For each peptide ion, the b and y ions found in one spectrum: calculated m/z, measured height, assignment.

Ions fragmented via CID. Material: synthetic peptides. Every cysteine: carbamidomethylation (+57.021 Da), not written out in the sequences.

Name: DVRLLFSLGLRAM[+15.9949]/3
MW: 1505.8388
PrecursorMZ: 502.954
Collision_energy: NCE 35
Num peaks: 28
166.053 3 y1
237.090 6 y2
242.648 5 b4(2+)
253.641 3 y4(2+)
282.152 6 y5(2+)
338.694 18 y6(2+)
371.204 1 b3
372.724 6 b6(2+)
382.210 13 y7(2+)
393.191 11 y3
416.240 12 b7(2+)
455.744 9 y8(2+)
472.782 98 b8(2+)
484.288 30 b4
557.835 14 b10(2+)
563.297 100 y5
568.828 2 y10(2+)
597.372 11 b5
635.885 10 b11(2+)
646.879 3 y11(2+)
671.404 15 b12(2+)
676.381 10 y6
744.440 9 b6
763.413 4 y7
831.472 9 b7
910.482 1 y8
944.556 3 b8
1001.578 2 b9

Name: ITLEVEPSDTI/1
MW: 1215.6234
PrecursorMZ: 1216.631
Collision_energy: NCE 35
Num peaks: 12
532.261 100 y5
556.334 4 b5
661.304 18 y6
685.377 32 b6
760.372 9 y7
782.429 5 b7
869.461 6 b8
889.415 2 y8
984.488 26 b9
1002.499 11 y9
1085.536 78 b10
1103.547 9 y10

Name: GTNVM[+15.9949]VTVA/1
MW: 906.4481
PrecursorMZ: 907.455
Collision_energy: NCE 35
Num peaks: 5
519.223 5 b5
536.275 3 y5
618.292 18 b6
719.339 17 b7
818.408 100 b8

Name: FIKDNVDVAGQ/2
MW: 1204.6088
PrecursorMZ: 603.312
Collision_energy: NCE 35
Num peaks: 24
204.098 20 y2
261.160 10 b2
275.135 33 y3
374.203 13 y4
389.255 3 b3
416.714 3 b7(2+)
466.248 7 b8(2+)
473.235 3 y9(2+)
489.230 46 y5
501.766 20 b9(2+)
504.282 13 b4
529.777 6 y10(2+)
530.277 7 b10(2+)
588.299 19 y6
618.325 5 b5
702.342 6 y7
717.393 66 b6
817.369 18 y8
832.420 24 b7
931.488 100 b8
945.464 55 y9
1002.525 74 b9
1058.548 1 y10
1059.547 50 b10

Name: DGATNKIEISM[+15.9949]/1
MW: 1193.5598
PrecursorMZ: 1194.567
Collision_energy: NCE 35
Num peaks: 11
459.183 2 b5
587.278 10 b6
700.362 46 b7
736.391 6 y6
829.405 43 b8
850.434 5 y7
942.489 100 b9
951.482 5 y8
1022.519 3 y9
1029.521 39 b10
1079.540 60 y10